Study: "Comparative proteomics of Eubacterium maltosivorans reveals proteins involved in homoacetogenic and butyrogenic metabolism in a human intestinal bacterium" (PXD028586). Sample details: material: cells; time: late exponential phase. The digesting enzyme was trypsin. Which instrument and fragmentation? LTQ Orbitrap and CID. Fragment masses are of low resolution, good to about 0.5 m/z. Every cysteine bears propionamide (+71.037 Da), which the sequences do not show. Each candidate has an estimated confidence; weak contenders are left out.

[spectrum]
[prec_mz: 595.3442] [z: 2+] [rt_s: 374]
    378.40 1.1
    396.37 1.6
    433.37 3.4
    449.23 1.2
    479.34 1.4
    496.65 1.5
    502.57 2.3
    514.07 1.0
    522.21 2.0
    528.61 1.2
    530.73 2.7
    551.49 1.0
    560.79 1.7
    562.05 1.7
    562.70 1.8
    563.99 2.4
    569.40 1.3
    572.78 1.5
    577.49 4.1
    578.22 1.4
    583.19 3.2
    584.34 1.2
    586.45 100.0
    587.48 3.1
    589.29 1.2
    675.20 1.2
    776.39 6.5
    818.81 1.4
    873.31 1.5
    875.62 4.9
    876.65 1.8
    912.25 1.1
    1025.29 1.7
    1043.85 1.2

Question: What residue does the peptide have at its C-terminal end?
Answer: Residue: lysine (K).

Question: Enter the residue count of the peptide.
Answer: It contains 11 residues.

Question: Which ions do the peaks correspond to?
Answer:
433.37,y4
776.39,y7 +TLE
875.62,y8 +V
502.57,y9++ +K
586.45,p-H2O++
876.65,y8 M+1

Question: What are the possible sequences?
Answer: EGKVTLETGKK
Probability correct: 99%

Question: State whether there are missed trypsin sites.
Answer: The chain stayed uncut after K3 and K10, which makes 2.

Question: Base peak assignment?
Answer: m/z: 586.45 | Ion: p-H2O++ | Description: the whole peptide after loss of water

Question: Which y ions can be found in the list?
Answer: y4, y7, y8 and y9.